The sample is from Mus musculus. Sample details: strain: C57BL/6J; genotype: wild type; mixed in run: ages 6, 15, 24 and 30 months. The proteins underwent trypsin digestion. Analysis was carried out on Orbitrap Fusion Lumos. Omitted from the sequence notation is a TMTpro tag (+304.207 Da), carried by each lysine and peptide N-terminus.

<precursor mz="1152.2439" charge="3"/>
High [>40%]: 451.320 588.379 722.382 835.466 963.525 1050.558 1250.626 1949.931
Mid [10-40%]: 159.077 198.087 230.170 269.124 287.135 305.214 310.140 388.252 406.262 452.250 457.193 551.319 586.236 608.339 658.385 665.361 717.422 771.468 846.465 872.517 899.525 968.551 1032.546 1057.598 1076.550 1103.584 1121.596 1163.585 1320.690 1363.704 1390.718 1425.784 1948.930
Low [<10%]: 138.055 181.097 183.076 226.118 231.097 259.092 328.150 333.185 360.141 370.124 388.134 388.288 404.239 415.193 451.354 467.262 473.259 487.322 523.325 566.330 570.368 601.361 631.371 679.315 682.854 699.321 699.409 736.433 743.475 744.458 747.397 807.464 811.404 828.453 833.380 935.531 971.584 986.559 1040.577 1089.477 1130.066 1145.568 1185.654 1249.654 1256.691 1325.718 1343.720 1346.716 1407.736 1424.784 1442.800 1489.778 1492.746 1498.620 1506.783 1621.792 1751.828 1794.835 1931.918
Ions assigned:
451.320: y1
588.379: y2
717.422: y3
846.465: y4
1076.550: y6
1163.585: y7
1250.626: y8
1363.704: y9
1492.746: y10
1621.792: y11
811.404: y11++
1948.930: y14
452.250: b1
551.319: b2
608.339: b3
665.361: b4
722.382: b5
835.466: b6
963.525: b7
1050.558: b8
1121.596: b9
1249.654: b10
1320.690: b11
1506.783: b13
570.368: y2-H2O
699.409: y3-H2O
828.453: y4-H2O
1145.568: y7-H2O
1931.918: y14-NH3
487.322: b2-CH4SO
601.361: b4-CH4SO
658.385: b5-CH4SO
771.468: b6-CH4SO
899.525: b7-CH4SO
986.559: b8-CH4SO
1032.546: b8-H2O
1057.598: b9-CH4SO
1103.584: b9-H2O
1185.654: b10-CH4SO
1256.691: b11-CH4SO
1343.720: b12-CH4SO
1442.800: b13-CH4SO
523.325: a2
935.531: a7
159.077: int SA
231.097: int TE
259.092: int EE
269.124: int QSA-H2O
287.135: int QSA
310.140: int PTE-H2O
328.150: int PTE
360.141: int TEE
370.124: int EEE-H2O
388.134: int EEE
415.193: int QSAQ
457.193: int PTEE
586.236: int PTEEE
699.321: int PTEEEL
305.214: whole tag
1949.931: y14 13C
Top candidate: M(+15.99)VGGGLQSAQASVPTEEELSSTEEEHK
Probability correct: 0.99
Could also be: nothing close
Molecular formula: C132[13C]14H238N34[15N]4O55S; Precursor error: +0.9 ppm; Bonds covered: 22 of 26; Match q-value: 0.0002; Protein's organism: Mus musculus; Order not shown by the fragments: S12-V13, P14-E16, T22-E23